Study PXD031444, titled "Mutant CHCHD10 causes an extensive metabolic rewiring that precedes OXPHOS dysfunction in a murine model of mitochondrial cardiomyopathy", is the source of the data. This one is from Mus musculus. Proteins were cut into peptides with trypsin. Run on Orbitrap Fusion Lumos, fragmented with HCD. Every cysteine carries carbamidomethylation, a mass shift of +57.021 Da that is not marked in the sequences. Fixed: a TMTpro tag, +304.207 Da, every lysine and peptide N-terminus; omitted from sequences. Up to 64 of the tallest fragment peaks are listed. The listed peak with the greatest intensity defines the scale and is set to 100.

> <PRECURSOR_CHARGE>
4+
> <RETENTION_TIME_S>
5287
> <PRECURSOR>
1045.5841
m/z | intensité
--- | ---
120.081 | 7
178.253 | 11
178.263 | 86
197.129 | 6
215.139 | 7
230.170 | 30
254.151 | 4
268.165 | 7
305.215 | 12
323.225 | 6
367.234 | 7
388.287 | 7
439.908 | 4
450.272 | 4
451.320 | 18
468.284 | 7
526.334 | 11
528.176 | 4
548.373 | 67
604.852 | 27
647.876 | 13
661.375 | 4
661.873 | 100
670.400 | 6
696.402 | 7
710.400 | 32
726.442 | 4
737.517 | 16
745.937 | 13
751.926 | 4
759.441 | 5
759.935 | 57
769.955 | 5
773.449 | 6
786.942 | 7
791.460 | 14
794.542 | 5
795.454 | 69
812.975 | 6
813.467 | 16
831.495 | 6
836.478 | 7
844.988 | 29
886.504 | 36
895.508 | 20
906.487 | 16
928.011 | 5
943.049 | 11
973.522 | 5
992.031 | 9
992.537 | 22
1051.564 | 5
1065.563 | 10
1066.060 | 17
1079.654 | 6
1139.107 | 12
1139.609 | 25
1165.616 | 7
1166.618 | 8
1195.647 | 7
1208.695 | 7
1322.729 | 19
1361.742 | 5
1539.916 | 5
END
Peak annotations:
451.320	y1
548.373	y2
791.460	y4
906.487	y5
726.442	y7²⁺
769.955	y8²⁺
813.467	y9²⁺
928.011	y11²⁺
992.031	y13²⁺
1065.563	y14²⁺
1139.107	y15²⁺
1195.647	y16²⁺
737.517	b1
794.542	b2
1079.654	b5
1208.695	b6
604.852	b6²⁺
1322.729	b7
661.873	b7²⁺
710.400	b8²⁺
759.935	b9²⁺
795.454	b10²⁺
844.988	b11²⁺
895.508	b12²⁺
773.449	y4-H2O
786.942	b10-NH3²⁺
836.478	b11-NH3²⁺
886.504	b12-H2O²⁺
943.049	b13-H2O²⁺
197.129	internal PV
215.139	internal TI
268.165	internal PVA
367.234	internal PVAV
468.284	internal PVAVT
120.081	imm F
305.215	whole tag
1066.060	y14²⁺ M+1
1139.609	y15²⁺ M+1
Interpretation: KGPGMENPVAVTIFFGANDSSLKDENPK
Certainty: very high, 99%
Mods: only the fixed ones; Formula: C162[13C]28H304N38[15N]8O55S; Error: +5.9 ppm; Explained intensity: 72%; Bonds covered: 21 of 27; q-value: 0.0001; Protein's organism: Mus musculus; Observed mass: 4178.307 Da; Stretches of unproven order: P3-M5, G16-A17, N18-D19, L22-K23, E25-N26